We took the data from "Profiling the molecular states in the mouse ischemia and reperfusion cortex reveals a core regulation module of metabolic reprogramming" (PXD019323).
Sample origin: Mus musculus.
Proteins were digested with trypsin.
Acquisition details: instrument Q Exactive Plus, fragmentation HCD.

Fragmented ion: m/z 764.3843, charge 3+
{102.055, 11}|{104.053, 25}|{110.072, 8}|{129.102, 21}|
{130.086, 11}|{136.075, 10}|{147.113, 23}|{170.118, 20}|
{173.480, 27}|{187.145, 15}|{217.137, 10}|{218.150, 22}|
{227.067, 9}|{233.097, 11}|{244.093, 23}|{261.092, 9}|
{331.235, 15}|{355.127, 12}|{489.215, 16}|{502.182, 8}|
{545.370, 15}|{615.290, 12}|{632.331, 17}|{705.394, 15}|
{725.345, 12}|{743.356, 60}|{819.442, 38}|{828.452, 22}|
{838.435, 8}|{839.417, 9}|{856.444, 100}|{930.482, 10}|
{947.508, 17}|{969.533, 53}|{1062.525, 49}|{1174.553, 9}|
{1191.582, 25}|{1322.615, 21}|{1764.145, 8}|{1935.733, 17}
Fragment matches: 856.444 b7 | 743.356 b6 | 969.533 b8 | 1062.525 y8 | 819.442 y6 | 104.053 immonium M | 1191.582 y9 | 147.113 y1 | 244.093 int(DQ) | 218.150 y2 | 828.452 a7 | 1322.615 y10 | 129.102 y1-H2O | 947.508 y7 | 489.215 int(NC[+57.0215]K[+86.0368]) | 705.394 y5 | 545.370 y4 | 331.235 y3 | 615.290 b5 | 725.345 b6-H2O | 233.097 int(ME-CO) | 130.086 y1-NH3 | 102.055 immonium E | 930.482 y7-NH3 | 839.417 b7-NH3 | 261.092 int(ME) | 1174.553 y9-NH3 | 838.435 b7-H2O | 502.182 int(EEDQ)
Possible identities:
* KLEEDQIIMEDQNC[+57.0215]K[+86.0368]LAK (prob. 90%)
Chemical formula: C96H163N25O35S2; Error: +5.5 ppm; Cleavages seen: 13 of 17; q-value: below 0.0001; Source protein: Myosin-9 (Myh9, Q8VDD5); Residues: 975-992; Protein's organism: Mus musculus; Order taken from the database: K1-D5